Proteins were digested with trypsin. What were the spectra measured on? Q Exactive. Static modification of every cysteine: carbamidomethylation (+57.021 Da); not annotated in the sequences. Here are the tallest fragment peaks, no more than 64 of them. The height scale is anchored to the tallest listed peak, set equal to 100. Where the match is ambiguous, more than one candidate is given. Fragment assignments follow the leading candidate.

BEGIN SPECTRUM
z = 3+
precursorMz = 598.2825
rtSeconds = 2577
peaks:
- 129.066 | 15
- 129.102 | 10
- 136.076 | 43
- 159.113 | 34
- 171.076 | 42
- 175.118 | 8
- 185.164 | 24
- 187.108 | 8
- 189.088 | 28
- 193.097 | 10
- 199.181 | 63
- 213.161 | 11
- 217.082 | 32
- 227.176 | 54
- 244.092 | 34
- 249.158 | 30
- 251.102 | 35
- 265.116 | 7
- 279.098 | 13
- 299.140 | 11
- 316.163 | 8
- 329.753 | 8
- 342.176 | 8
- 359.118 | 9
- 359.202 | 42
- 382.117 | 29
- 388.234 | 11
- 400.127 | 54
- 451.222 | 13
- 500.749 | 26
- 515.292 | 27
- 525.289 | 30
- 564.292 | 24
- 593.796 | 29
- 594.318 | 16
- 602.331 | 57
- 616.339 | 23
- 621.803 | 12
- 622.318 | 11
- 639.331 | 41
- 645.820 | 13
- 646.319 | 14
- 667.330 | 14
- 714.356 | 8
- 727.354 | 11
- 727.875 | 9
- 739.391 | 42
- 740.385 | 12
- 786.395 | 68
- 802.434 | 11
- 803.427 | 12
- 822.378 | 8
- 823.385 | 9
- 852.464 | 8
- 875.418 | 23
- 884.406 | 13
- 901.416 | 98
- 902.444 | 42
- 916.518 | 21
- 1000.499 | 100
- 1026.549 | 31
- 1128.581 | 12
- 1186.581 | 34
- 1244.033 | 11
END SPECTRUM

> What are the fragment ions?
[(1000.50, "y8"), (901.42, "y7"), (786.40, "y6"), (639.33, "y5"), (1186.58, "y10"), (217.08, "b2"), (525.29, "y4"), (593.80, "y10^2"), (189.09, "a2"), (500.75, "y8^2"), (667.33, "y11^2"), (451.22, "y7^2"), (884.41, "y7-NH3"), (388.23, "y3"), (359.12, "int DDQ"), (175.12, "y1")]

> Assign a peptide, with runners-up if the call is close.
#1 TDDQFSVVDFNHNVR 99%

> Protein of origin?
Inter-alpha-trypsin inhibitor heavy chain H2 (Itih2, Q61703), residues 342 to 356.

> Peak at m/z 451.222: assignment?
The peak at m/z 451.222 is y7^2: the last 7 residues (DFNHNVR), charge 2+.